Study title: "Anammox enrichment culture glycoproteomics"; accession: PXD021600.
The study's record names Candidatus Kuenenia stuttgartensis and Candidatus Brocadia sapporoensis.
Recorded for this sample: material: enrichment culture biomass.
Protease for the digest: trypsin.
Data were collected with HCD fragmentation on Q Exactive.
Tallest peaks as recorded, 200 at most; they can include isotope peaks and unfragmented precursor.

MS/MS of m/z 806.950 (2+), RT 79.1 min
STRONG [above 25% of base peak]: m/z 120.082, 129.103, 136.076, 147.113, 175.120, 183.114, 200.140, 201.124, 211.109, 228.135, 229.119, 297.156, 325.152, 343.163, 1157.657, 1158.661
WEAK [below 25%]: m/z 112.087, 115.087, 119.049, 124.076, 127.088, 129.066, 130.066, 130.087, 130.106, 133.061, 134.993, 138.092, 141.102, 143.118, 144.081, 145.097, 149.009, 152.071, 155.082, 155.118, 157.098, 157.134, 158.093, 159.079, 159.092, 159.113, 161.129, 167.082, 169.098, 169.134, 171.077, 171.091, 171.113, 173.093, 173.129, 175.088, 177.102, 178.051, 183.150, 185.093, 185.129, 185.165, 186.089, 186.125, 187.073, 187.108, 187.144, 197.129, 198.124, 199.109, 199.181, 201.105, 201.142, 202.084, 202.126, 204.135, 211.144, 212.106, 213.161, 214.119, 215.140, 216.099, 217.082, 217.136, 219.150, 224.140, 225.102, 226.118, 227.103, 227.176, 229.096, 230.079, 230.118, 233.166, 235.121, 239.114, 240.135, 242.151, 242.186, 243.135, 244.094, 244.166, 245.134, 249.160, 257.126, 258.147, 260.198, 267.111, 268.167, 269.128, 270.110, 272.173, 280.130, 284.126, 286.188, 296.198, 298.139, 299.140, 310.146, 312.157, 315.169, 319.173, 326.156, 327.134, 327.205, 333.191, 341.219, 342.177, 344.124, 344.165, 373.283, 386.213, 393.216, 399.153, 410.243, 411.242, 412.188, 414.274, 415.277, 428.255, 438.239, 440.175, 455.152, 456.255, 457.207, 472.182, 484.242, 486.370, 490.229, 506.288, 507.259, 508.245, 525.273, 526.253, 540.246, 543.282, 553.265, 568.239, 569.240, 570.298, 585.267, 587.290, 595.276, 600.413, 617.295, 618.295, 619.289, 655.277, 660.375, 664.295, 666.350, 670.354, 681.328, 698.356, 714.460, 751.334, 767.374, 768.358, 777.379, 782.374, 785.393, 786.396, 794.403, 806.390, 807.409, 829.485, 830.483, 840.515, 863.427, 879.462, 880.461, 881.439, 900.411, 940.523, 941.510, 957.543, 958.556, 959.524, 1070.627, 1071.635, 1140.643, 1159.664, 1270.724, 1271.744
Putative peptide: EVNISIQDNNLIIK 99%
Elemental formula: C70H121N19O24
Calculated mass: 1611.8832 Da
Backbone bonds with an ion: 12 of 13
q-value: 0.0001
What each peak is: y1-H2O 129.103, y1-NH3 130.087, y1-H2O 13C 130.106, y1 147.113, a2 201.124, a2 13C 202.126, b2-H2O 211.109, b2 229.119, y2-H2O 242.186, y2 260.198, a3 315.169, b3-H2O 325.152, b3-H2O 13C 326.156, int(VNI) 327.205, int(NLI) 341.219, int(NNL) 342.177, b3 343.163, int(DNN) 344.124, b3 13C 344.165, y3 373.283, int(NISI) 428.255, b4-H2O 438.239, int(DNNL) 457.207, int(QDNN) 472.182, y4 486.370, b5-H2O 525.273, b5-NH3 526.253, b5 543.282, y5 600.413, y6 714.460, y7 829.485, y7 13C 830.483, b8-H2O 881.439, y8-NH3 940.523, y8 957.543, y9 1070.627, y9 13C 1071.635, y10-NH3 1140.643, y10 1157.657, y10 13C 1158.661, y10 13C2 1159.664